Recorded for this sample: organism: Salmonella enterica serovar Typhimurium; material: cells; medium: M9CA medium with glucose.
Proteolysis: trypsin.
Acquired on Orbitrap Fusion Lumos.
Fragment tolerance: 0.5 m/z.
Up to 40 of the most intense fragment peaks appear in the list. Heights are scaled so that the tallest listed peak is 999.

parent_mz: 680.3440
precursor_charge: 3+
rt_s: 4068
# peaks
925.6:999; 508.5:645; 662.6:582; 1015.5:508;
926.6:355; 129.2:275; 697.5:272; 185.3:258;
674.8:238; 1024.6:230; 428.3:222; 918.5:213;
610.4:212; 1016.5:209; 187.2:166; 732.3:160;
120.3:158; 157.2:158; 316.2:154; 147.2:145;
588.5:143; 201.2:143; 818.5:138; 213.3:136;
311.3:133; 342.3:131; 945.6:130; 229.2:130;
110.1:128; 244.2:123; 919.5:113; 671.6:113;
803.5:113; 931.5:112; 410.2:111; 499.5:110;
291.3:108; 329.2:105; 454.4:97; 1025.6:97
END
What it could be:
1. [Delta:H(2)C(2)]-RGIEGASLDVPDEFVHSGK	weak
Annotation: y1 147.2 | y3 291.3 | y4 428.3 | y7 803.5 | y8 918.5 | y9 1015.5 | y9++ 508.5 | b6 610.4 | b7 697.5 | b9 925.6 | b10 1024.6 | y1-H2O 129.2 | y2-NH3 187.2 | y9-H2O++ 499.5 | a4 or b9-H2O++ 454.4 | immonium H 110.1 | immonium F 120.3 | y8 13C 919.5 | b9 13C 926.6 | y9 13C 1016.5 | b10 13C 1025.6